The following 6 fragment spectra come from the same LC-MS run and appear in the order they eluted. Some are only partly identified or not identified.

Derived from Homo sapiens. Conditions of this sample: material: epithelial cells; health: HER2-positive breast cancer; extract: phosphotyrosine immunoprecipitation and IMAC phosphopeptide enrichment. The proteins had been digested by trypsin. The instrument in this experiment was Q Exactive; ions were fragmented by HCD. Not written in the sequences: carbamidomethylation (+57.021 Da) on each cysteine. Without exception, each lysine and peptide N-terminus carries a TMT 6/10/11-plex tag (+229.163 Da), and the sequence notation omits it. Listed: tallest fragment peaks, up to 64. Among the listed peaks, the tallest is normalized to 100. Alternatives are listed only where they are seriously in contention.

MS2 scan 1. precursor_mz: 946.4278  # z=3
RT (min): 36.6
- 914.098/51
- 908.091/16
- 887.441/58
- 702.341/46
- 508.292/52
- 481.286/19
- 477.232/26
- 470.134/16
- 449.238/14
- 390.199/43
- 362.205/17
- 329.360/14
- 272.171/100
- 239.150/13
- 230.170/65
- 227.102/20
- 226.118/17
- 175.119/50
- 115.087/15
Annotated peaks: no ion series assigned
Best hit: no confident match

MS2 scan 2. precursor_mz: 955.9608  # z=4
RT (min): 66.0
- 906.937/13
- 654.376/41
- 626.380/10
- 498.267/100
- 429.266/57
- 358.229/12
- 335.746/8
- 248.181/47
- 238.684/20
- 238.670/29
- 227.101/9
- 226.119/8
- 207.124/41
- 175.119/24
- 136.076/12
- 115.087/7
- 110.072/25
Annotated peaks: y1 (175.119), immonium H (110.072), immonium Y (136.076)
Best hit: ESIHEGAVTHT(ph)FCGTIEYMAPEILVRSGHNR (prob. 30%); else none of these (prob. 70%)

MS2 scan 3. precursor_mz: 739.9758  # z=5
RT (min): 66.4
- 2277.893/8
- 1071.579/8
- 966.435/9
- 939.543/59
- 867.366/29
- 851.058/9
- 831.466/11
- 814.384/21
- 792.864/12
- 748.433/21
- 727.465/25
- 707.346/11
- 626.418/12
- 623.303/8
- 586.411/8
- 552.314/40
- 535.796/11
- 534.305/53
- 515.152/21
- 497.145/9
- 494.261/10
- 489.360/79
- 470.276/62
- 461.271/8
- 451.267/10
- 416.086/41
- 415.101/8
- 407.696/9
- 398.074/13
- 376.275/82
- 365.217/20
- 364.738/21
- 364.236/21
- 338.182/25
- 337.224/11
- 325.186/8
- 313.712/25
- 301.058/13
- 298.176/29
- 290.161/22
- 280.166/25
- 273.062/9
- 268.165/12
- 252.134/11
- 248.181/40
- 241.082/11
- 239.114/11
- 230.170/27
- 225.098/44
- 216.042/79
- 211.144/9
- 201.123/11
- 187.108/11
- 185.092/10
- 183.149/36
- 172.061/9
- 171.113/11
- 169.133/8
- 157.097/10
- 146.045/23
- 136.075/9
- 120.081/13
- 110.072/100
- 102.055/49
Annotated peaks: no ion series assigned
Best hit: unidentified

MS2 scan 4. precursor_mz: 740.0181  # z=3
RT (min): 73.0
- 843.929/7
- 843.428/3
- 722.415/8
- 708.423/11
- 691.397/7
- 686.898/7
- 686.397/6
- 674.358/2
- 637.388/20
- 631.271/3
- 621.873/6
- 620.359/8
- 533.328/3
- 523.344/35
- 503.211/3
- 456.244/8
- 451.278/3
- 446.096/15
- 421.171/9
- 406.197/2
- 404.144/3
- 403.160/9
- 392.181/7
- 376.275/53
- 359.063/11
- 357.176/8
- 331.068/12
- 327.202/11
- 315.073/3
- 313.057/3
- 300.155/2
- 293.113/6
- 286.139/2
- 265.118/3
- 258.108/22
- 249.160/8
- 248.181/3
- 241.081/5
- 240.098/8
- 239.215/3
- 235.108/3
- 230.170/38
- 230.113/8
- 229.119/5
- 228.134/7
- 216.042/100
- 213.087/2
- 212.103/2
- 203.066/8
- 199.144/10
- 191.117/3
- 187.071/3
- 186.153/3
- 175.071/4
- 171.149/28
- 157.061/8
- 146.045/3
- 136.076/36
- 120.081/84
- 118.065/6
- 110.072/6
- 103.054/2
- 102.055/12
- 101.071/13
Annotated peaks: no ion series assigned
Best hit: no confident match

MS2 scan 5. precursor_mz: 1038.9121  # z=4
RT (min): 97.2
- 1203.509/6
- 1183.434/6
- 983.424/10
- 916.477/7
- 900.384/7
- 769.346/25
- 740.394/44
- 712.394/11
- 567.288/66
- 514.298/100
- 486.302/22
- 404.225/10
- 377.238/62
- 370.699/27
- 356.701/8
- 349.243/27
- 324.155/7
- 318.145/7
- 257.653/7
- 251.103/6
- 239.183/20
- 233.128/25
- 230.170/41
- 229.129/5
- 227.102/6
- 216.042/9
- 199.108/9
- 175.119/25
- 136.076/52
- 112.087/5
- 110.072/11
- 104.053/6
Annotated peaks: no ion series assigned
Best hit: no peptide assigned

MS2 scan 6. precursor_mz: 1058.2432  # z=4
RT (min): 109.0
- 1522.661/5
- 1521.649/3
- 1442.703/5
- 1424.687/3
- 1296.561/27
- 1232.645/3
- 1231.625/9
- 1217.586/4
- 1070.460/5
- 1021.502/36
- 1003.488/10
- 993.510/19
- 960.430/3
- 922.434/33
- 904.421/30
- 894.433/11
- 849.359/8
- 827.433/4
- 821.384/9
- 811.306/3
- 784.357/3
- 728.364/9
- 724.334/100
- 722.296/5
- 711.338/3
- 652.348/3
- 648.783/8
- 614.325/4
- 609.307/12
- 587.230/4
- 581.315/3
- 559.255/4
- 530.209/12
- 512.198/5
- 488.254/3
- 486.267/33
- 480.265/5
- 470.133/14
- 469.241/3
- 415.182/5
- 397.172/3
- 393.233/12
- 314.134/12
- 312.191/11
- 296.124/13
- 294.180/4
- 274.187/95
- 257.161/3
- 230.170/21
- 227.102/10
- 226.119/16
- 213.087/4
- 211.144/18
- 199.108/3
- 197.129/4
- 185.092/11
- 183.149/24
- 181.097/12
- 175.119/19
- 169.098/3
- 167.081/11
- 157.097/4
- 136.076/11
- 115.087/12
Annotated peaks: no ion series assigned
Best hit: no reliable match